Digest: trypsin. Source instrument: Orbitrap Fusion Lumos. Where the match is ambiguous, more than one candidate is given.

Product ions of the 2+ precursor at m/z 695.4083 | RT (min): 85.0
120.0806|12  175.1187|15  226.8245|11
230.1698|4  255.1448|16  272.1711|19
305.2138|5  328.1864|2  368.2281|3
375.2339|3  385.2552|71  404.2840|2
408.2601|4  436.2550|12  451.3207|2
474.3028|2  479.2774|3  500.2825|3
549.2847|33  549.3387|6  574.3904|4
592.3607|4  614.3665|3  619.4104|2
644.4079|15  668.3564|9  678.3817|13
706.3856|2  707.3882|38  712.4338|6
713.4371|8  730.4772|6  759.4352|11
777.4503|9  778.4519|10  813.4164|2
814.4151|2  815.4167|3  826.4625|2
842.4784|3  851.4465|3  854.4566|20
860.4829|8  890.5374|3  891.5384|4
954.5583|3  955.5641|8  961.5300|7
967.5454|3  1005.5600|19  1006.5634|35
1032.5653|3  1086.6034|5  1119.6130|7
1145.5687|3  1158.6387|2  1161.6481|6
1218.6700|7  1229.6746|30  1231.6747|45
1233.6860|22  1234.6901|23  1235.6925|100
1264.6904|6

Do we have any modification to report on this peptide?
Yes, a TMTpro tag on the N-terminus.

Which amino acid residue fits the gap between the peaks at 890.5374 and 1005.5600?
Subtraction gives 115.0226, which matches the residue mass of aspartate (D) (115.0269).

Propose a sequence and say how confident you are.
(+304.21)-MLEVLDIPR (very strong)

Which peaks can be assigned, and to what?
175.1187 y1, 272.1711 y2, 385.2552 y3, 500.2825 y4, 712.4338 y6, 954.5583 y8, 436.2550 b1, 549.3387 b2, 678.3817 b3, 777.4503 b4, 890.5374 b5, 1005.5600 b6, 255.1448 y2-NH3, 368.2281 y3-NH3, 759.4352 b4-H2O, 408.2601 a1, 328.1864 internal-VLD, 305.2138 intact tag

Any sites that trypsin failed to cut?
No missed cleavages.